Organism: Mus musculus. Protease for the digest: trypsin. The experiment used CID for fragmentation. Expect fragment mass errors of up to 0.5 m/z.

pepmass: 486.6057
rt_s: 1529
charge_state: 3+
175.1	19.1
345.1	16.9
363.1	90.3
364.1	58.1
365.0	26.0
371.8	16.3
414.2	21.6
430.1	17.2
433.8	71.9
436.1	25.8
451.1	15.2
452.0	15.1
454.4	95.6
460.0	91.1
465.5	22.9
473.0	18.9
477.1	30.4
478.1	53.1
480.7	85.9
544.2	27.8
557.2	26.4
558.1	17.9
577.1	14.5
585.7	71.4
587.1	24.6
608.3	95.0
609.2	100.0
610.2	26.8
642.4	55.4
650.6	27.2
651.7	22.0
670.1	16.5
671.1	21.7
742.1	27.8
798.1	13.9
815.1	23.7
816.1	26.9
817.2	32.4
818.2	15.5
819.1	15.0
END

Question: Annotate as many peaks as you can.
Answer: 175.1 (y1 +R) | 345.1 (y3 +GL) | 587.1 (y5 +NQ) | 371.8 (b4++) | 557.2 (b7++ +ENQ) | 585.7 (b8++ +G) | 642.4 (b9++ +L)

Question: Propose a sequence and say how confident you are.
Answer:
* (+229.16)-RLNEENQGLR	99%

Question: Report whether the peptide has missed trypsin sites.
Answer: The count is 1, after R1.

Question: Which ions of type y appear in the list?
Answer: y1, y3 and y5.